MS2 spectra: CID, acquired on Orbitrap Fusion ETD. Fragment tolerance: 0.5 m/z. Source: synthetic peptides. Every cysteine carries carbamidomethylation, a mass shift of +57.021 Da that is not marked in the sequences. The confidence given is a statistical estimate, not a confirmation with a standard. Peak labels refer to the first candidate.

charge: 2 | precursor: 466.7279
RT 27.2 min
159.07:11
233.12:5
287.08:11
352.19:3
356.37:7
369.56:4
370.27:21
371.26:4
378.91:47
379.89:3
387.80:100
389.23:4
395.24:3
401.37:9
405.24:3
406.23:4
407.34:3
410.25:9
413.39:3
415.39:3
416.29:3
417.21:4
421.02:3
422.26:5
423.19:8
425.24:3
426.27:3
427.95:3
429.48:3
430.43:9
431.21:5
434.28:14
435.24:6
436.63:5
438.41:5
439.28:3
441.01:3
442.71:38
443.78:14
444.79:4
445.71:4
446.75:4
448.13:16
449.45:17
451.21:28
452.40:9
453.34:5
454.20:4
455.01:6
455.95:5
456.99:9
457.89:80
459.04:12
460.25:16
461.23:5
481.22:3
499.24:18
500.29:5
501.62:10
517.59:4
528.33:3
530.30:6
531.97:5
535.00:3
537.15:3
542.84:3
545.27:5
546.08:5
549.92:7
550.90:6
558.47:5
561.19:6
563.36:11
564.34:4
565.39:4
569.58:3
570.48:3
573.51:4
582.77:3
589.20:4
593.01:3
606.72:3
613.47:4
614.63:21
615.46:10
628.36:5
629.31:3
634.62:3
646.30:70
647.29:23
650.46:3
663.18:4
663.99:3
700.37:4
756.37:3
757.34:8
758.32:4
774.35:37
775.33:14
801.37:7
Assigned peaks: 233.12 [y2+ +TL], 370.27 [y3+ +H], 499.24 [y4+ +E], 646.30 [y5+ +F], 774.35 [y6+ +Q], 387.80 [y6++], 159.07 [b2+ +SA], 287.08 [b3+ +Q], 434.28 [b4+ +F], 563.36 [b5+ +E], 700.37 [b6+ +H], 801.37 [b7+ +T], 401.37 [b7++], 352.19 [y3-H2O+], 481.22 [y4-H2O+], 756.37 [y6-H2O+], 757.34 [y6-NH3+], 378.91 [y6-H2O++], 417.21 [b4-NH3+], 545.27 [b5-H2O+], 457.89 [precursor-H2O++], 371.26 [y3+ M+1], 500.29 [y4+ M+1], 564.34 [b5+ M+1], 647.29 [y5+ M+1], 758.32 [y6-NH3+ M+1], 775.33 [y6+ M+1]
Interpretation: SAQFEHTL
Chance of being right: 99%
Next best: none
Explained intensity: 53%
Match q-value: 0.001
Precursor neutral mass: 931.441 Da